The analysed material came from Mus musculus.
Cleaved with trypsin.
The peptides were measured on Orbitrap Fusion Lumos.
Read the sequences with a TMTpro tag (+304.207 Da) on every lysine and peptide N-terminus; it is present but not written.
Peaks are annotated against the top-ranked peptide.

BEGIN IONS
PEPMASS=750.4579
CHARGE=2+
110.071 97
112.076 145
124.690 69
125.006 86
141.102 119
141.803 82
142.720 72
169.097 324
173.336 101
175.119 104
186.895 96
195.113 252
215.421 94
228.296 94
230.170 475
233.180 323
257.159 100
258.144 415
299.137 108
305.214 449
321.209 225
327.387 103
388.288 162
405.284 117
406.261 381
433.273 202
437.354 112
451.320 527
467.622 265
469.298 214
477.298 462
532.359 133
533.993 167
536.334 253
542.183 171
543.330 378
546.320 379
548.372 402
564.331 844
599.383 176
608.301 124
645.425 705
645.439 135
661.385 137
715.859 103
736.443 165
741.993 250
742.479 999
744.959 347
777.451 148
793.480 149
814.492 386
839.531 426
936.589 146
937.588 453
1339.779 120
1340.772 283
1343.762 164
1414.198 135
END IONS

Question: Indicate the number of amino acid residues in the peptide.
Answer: Peptide length = 9 residues.

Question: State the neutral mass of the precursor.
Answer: 1498.901 Da, from (m/z − 1.00728) × 2.

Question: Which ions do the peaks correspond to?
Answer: tag ion at 305.214, b1 at 406.261, y1 at 451.320, b2 at 477.298, a3 at 536.334, b3-H2O at 546.320, y2 at 548.372, b3 at 564.331, y3 at 645.425, b4 at 661.385, y4 at 742.479, y5 at 839.531, y6 at 936.589

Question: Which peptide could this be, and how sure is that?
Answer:
* TASPPPPPK: confident

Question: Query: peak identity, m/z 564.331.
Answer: You are looking at b3 at m/z 564.331, which corresponds to the first 3 residues (TAS), charge 1+.

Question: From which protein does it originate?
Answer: Serine/arginine repetitive matrix protein 1 (Srrm1, Q52KI8), residues 633 to 641.

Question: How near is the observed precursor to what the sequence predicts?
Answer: A theoretical m/z of 750.4575 puts the error at +0.5 ppm.